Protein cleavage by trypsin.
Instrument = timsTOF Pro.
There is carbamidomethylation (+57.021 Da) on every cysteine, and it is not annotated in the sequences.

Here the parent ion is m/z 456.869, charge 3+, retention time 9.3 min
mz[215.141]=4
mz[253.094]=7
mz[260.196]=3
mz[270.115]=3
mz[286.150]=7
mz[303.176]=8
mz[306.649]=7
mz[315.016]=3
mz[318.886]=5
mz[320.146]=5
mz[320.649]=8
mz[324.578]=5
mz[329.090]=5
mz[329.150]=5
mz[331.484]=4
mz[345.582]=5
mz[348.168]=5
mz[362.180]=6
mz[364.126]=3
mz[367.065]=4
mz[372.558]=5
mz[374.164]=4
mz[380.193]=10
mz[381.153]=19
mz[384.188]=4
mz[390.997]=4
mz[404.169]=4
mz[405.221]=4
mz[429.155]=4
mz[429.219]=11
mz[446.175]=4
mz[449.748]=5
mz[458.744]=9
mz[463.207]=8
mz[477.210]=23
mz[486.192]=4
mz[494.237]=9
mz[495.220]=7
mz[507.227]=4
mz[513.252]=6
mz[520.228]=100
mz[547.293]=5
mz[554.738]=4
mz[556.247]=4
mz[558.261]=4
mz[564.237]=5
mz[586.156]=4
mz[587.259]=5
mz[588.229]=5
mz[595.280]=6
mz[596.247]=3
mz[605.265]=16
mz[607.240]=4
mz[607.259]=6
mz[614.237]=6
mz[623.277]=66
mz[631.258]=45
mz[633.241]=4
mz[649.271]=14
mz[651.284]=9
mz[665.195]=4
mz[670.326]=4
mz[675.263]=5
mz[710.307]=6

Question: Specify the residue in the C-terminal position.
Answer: Arginine (R)

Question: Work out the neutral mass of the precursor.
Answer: 1367.585 Da, found by subtracting 1.00728 from the m/z and multiplying the difference by 3.

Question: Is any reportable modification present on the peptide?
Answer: No modifications to list.

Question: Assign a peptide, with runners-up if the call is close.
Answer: EIHDQPEGCQR
Posterior probability: 0.99
Runners-up: none

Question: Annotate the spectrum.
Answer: 520.228 [y4] | 623.277 [b5] | 631.258 [y5-H2O] | 477.210 [b4-H2O] | 381.153 [internal HDQ] | 605.265 [b5-H2O] | 649.271 [y5] | 380.193 [b3] | 494.237 [internal IHDQ] | 303.176 [y2] | 463.207 [y3] | 253.094 [internal HD] | 495.220 [b4] | 286.150 [y2-NH3] | 595.280 [a5] | 362.180 [b3-H2O] | 215.141 [a2]

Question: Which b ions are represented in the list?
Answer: b3, b4 and b5.

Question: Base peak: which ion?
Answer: The ion observed at m/z 520.228 is y4. It represents the last 4 residues (GCQR), charge 1+.

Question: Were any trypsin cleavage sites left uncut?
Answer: Zero missed sites.